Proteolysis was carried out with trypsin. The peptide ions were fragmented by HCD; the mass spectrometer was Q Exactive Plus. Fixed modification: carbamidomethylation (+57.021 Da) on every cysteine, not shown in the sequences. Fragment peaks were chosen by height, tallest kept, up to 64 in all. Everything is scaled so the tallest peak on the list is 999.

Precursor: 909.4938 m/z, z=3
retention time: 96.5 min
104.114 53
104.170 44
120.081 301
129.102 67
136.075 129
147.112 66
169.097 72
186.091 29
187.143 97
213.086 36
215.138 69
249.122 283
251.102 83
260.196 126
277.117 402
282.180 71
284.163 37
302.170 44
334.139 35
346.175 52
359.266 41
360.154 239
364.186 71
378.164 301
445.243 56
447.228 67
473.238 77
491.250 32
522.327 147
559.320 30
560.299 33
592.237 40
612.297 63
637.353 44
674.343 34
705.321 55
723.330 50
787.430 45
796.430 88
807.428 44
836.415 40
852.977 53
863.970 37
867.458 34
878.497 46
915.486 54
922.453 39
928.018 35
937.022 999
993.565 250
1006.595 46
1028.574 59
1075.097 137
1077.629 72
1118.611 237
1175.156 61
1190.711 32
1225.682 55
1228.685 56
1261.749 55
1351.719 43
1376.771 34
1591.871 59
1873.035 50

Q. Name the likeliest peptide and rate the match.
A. FETLSYLPALSQDALAKQIDYVIK - almost certain, 99%

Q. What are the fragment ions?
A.
937.022,y17 2+
277.117,b2
120.081,Imm-F
378.164,b3
249.122,a2
993.565,y18 2+
360.154,b3-H2O
1118.611,y20 2+
522.327,y4
1075.097,y19 2+
136.075,Imm-Y
260.196,y2
187.143,internal TL-CO
796.430,y14 2+
251.102,internal SY
473.238,b4-H2O
1077.629,y9
169.097,internal PA
364.186,internal LSY
282.180,internal LPA
215.138,internal TL
129.102,y1-H2O
147.112,y1
612.297,internal PALSQD
1175.156,y21 2+
1591.871,y14
445.243,internal YLPA
1261.749,y11
1225.682,y22 2+
852.977,y15 2+
346.175,internal LSY-H2O
723.330,b6-H2O
1873.035,y17
878.497,y7
1006.595,y8
787.430,y14-H2O 2+
637.353,y5
302.170,internal TLS
359.266,y3
836.415,b7-H2O
928.018,y17-H2O 2+
1376.771,y12
491.250,b4
1190.711,y10

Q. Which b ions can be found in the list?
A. b2, b3 and b4.